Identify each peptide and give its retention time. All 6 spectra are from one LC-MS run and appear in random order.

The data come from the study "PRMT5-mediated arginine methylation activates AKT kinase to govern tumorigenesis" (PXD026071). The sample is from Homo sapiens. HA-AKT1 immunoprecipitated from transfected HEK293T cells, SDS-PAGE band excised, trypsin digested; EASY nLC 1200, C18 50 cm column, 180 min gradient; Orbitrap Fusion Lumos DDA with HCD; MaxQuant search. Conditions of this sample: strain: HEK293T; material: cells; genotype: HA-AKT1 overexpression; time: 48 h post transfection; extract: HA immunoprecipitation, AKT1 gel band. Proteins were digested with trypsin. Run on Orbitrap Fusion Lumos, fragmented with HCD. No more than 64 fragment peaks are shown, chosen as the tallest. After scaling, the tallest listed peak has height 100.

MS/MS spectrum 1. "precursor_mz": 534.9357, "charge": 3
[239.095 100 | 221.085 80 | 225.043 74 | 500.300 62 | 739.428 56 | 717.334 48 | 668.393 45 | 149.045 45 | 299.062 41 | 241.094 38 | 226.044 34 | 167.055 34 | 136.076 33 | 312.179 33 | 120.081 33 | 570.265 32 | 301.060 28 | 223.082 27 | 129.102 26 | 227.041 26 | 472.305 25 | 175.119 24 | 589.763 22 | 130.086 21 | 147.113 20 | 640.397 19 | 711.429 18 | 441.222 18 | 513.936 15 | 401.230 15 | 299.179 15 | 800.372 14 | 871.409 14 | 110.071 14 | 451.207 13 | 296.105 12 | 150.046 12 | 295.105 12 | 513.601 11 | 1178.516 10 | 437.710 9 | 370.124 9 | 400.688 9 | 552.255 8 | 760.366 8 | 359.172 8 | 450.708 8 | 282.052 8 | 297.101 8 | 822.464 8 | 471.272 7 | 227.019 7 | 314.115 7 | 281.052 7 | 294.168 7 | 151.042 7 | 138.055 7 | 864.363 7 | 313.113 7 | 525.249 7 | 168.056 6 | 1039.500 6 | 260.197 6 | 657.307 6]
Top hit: RPFVPAAM[+15.9949]FEEHR (prob. 0.99)
Explained peaks:
m/z 110.071: immonium H
m/z 120.081: immonium F
m/z 175.119: y1
m/z 294.168: y2-18
m/z 299.179: b5^2
m/z 312.179: y2
m/z 359.172: y5^2
m/z 401.230: b3
m/z 441.222: y3
m/z 472.305: a4
m/z 500.300: b4
m/z 513.601: prec-64^3
m/z 513.936: prec-64^3 iso1
m/z 552.255: y9^2
m/z 570.265: y4
m/z 640.397: a6
m/z 668.393: b6
m/z 711.429: a7
m/z 717.334: y5
m/z 739.428: b7
m/z 800.372: y6-64
m/z 822.464: b8-64
m/z 864.363: y6
m/z 871.409: y7-64
m/z 1039.500: y9-64
RT: 62.7 min

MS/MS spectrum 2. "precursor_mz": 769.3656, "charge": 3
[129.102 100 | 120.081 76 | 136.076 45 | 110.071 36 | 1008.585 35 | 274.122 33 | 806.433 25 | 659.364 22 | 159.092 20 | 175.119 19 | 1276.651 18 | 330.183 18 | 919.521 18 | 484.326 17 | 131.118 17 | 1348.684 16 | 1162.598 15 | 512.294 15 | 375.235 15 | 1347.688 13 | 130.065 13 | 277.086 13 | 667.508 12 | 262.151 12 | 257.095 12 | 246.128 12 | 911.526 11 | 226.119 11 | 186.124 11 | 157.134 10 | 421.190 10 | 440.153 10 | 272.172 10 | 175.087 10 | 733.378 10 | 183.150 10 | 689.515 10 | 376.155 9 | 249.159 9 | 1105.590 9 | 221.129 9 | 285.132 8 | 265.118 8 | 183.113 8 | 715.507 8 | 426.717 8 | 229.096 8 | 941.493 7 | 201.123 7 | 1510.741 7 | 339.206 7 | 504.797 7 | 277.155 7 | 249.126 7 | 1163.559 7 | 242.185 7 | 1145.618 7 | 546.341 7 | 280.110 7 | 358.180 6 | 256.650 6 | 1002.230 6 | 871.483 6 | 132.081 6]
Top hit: LC[+57.0215]FVM[+15.9949]EYANGGELFFHLSR (prob. 0.99)
Explained peaks:
m/z 110.071: immonium H
m/z 120.081: immonium F
m/z 136.076: immonium Y
m/z 175.119: y1
m/z 183.113: int. LS-18
m/z 201.123: int. LS
m/z 246.128: a2
m/z 256.650: y4^2
m/z 262.151: y2
m/z 274.122: b2
m/z 277.086: int. M[+15.9949]E
m/z 285.132: int. FH
m/z 330.183: y5^2
m/z 375.235: y3
m/z 376.155: int. VM[+15.9949]E
m/z 421.190: b3
m/z 512.294: y4
m/z 659.364: y5
m/z 806.433: y6
m/z 919.521: y7
m/z 1105.590: y9
m/z 1162.598: y10
m/z 1276.651: y11
m/z 1347.688: y12
m/z 1348.684: y12 iso1
m/z 1510.741: y13
RT: 140.4 min

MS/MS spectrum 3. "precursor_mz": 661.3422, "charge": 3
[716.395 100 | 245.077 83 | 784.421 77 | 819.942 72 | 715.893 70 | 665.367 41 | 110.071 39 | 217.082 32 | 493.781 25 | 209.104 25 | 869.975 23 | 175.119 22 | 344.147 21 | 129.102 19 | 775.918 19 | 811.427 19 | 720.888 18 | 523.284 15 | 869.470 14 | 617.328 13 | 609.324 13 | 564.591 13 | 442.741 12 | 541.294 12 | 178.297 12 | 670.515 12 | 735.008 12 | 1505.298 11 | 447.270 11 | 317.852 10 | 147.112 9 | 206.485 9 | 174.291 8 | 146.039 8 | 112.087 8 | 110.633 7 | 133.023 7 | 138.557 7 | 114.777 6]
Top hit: DEVAHTLTENRVLQNSR (prob. 0.99)
Explained peaks:
m/z 110.071: immonium H
m/z 112.087: immonium R-17
m/z 175.119: y1
m/z 209.104: int. AH
m/z 217.082: a2
m/z 245.077: b2
m/z 344.147: b3
m/z 493.781: y8^2
m/z 617.328: y5
m/z 665.367: y11^2
m/z 715.893: y12^2
m/z 716.395: y6
m/z 775.918: y13-17^2
m/z 784.421: y13^2
m/z 811.427: y14-17^2
m/z 819.942: y14^2
m/z 869.470: y15^2
m/z 869.975: y15^2 iso1
RT: 55.8 min

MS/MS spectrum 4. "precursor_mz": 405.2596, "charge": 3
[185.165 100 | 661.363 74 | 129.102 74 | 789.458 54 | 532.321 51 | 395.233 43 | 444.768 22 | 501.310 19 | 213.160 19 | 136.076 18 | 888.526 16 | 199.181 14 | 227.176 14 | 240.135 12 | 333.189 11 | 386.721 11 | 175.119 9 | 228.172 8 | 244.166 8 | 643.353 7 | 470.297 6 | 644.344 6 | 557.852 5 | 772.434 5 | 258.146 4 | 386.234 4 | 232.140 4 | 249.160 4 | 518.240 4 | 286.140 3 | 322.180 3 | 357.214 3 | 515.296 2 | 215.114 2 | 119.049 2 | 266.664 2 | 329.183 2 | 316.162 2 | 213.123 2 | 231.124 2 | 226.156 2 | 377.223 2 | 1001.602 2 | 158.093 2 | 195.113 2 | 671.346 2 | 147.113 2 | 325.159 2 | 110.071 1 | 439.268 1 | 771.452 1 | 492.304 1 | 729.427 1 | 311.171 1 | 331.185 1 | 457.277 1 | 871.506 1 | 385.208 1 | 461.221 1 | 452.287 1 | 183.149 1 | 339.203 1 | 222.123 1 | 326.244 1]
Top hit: VILVKEKATGR (prob. 0.99)
Explained peaks:
m/z 158.093: y1-17
m/z 175.119: y1
m/z 185.165: a2
m/z 199.181: int. IL-28
m/z 213.160: b2
m/z 215.114: y2-17
m/z 227.176: int. IL
m/z 228.172: int. VK
m/z 232.140: y2
m/z 240.135: int. KE-18
m/z 258.146: int. KE
m/z 266.664: y5^2
m/z 311.171: int. EKA-18
m/z 316.162: y3-17
m/z 322.180: y6-18^2
m/z 326.244: b3
m/z 329.183: int. EKA
m/z 331.185: y6^2
m/z 333.189: y3
m/z 339.203: int. VKE-18
m/z 357.214: int. VKE
m/z 386.721: y7-17^2
m/z 395.233: y7^2
m/z 444.768: y8^2
m/z 457.277: int. KEKA
m/z 470.297: int. LVKE
m/z 492.304: y9-18^2
m/z 501.310: y9^2
m/z 515.296: y5-17
m/z 532.321: y5
m/z 557.852: y10^2
m/z 643.353: y6-18
m/z 661.363: y6
m/z 771.452: y7-18
m/z 772.434: y7-17
m/z 789.458: y7
m/z 871.506: y8-17
m/z 888.526: y8
m/z 1001.602: y9
RT: 33.0 min

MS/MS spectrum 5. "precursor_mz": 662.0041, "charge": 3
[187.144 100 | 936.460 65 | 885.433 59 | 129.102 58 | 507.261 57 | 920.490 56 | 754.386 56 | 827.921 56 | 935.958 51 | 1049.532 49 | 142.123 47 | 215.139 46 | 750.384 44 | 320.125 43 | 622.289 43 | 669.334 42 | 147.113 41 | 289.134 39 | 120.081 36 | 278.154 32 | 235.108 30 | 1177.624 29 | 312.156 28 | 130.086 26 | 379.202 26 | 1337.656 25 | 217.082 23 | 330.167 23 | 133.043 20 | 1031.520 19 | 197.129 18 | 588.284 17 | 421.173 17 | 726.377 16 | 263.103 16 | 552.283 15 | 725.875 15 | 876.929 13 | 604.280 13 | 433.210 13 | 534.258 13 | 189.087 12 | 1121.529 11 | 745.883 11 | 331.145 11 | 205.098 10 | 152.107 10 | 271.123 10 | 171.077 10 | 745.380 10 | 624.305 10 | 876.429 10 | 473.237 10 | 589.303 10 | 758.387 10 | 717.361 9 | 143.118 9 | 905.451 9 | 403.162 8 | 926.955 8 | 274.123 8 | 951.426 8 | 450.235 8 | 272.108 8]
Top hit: ITDFGLC[+57.0215]KEGIKDGATMK (prob. 0.99)
Explained peaks:
m/z 120.081: immonium F
m/z 129.102: y1-18
m/z 130.086: y1-17
m/z 133.043: immonium C(cam)
m/z 147.113: y1
m/z 187.144: a2
m/z 189.087: int. TD-28
m/z 197.129: b2-18
m/z 205.098: int. FG
m/z 215.139: b2
m/z 217.082: int. TD
m/z 235.108: int. DF-28
m/z 263.103: int. DF
m/z 274.123: int. LC[+57.0215]
m/z 278.154: y2
m/z 289.134: int. C[+57.0215]K
m/z 312.156: b3-18
m/z 320.125: int. DFG
m/z 330.167: b3
m/z 331.145: int. GLC[+57.0215]
m/z 379.202: y3
m/z 421.173: int. TDFG
m/z 433.210: y4-17
m/z 450.235: y4
m/z 507.261: y5
m/z 534.258: b5
m/z 552.283: y15^3
m/z 604.280: y6-18
m/z 622.289: y6
m/z 624.305: y17^3
m/z 669.334: y12^2
m/z 717.361: y13-17^2
m/z 725.875: y13^2
m/z 726.377: y13^2 iso1
m/z 745.380: y14-18^2
m/z 745.883: y14-18^2 iso1
m/z 750.384: y7
m/z 754.386: y14^2
m/z 827.921: y15^2
m/z 876.429: y16-18^2
m/z 876.929: y16-17^2
m/z 885.433: y16^2
m/z 920.490: y9
m/z 926.955: y17-18^2
m/z 935.958: y17^2
m/z 936.460: y17^2 iso1
m/z 1031.520: y10-18
m/z 1049.532: y10
m/z 1121.529: b10
m/z 1177.624: y11
m/z 1337.656: y12
RT: 70.0 min

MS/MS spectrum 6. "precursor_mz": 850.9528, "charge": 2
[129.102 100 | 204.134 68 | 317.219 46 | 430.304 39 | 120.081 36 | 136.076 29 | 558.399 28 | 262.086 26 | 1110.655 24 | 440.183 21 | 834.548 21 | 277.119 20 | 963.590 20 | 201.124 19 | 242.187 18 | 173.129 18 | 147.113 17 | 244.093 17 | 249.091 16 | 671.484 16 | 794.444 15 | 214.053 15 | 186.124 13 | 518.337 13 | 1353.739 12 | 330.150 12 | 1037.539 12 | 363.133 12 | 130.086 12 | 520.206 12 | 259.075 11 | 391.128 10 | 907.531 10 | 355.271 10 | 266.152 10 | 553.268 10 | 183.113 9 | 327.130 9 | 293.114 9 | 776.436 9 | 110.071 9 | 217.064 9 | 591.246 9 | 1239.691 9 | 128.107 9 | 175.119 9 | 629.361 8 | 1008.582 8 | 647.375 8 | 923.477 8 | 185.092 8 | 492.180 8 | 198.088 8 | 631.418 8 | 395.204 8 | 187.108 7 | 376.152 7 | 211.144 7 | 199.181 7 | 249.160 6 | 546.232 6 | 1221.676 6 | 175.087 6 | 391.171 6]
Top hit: VTM[+15.9949]NEFEYLKLLGK (prob. 0.99)
Explained peaks:
m/z 120.081: immonium F
m/z 129.102: y1-18
m/z 130.086: y1-17
m/z 136.076: immonium Y
m/z 147.113: y1
m/z 173.129: a2
m/z 183.113: b2-18
m/z 186.124: y2-18
m/z 187.108: y2-17
m/z 201.124: b2
m/z 204.134: y2
m/z 242.187: int. LK
m/z 244.093: int. NE
m/z 249.091: int. TM[+15.9949]
m/z 262.086: int. M[+15.9949]N
m/z 277.119: int. EF
m/z 293.114: int. EY
m/z 317.219: y3
m/z 330.150: b3-18
m/z 355.271: int. LKL
m/z 363.133: int. TM[+15.9949]N
m/z 391.128: int. M[+15.9949]NE
m/z 430.304: y4
m/z 440.183: int. FEY
m/z 492.180: int. TM[+15.9949]NE
m/z 518.337: int. YLKL
m/z 520.206: int. NEFE
m/z 553.268: int. FEYL
m/z 558.399: y5
m/z 591.246: b5
m/z 671.484: y6
m/z 834.548: y7
m/z 963.590: y8
m/z 1110.655: y9
m/z 1239.691: y10
m/z 1353.739: y11
RT: 114.8 min